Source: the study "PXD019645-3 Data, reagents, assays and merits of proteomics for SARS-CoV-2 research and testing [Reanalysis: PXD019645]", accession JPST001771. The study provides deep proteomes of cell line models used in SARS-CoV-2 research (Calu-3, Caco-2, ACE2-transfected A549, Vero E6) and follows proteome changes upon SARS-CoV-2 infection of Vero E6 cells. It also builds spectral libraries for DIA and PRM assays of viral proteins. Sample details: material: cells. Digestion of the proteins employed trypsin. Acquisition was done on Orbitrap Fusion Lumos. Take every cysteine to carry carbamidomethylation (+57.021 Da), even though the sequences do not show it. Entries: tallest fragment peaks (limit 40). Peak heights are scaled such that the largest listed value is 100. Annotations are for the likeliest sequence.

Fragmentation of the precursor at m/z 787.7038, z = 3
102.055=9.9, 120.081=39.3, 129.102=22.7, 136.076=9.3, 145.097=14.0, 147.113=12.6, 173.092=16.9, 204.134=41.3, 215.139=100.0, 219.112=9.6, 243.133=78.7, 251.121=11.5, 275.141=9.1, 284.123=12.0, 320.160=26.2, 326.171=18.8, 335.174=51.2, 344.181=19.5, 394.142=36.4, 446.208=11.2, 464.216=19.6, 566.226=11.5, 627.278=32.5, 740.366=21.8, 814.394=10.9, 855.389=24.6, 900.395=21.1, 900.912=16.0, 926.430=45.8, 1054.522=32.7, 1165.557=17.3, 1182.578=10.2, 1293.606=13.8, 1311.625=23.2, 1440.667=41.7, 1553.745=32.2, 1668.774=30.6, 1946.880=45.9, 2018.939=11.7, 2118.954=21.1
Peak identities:
immonium E	102.055
immonium F	120.081
y1-H2O	129.102
immonium Y	136.076
int TA-CO	145.097
y1	147.113
int TA	173.092
y2	204.134
a2	215.139
int AF	219.112
b2	243.133
int TAF	320.160
b3-H2O	326.171
y3	335.174
b3	344.181
int FMD	394.142
y4-H2O	446.208
y4	464.216
y5	627.278
y6	740.366
y7	855.389
y8	926.430
y9	1054.522
y10-NH3	1165.557
y10	1182.578
y11-H2O	1293.606
y11	1311.625
y12	1440.667
y13	1553.745
y14	1668.774
y16	1946.880
y18	2118.954
Likeliest peptide: IETAFMDIEEQKADIYEMGK
Posterior probability: 99%
Chemical formula: C103H161N23O36S2 | Calculated monoisotopic mass: 2360.0916 Da | Error: -0.9 ppm | Cleavages seen: 17 of 19 | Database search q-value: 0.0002 | Precursor neutral mass: 2360.090 Da | Order taken from the database: I1-E2, F5-M6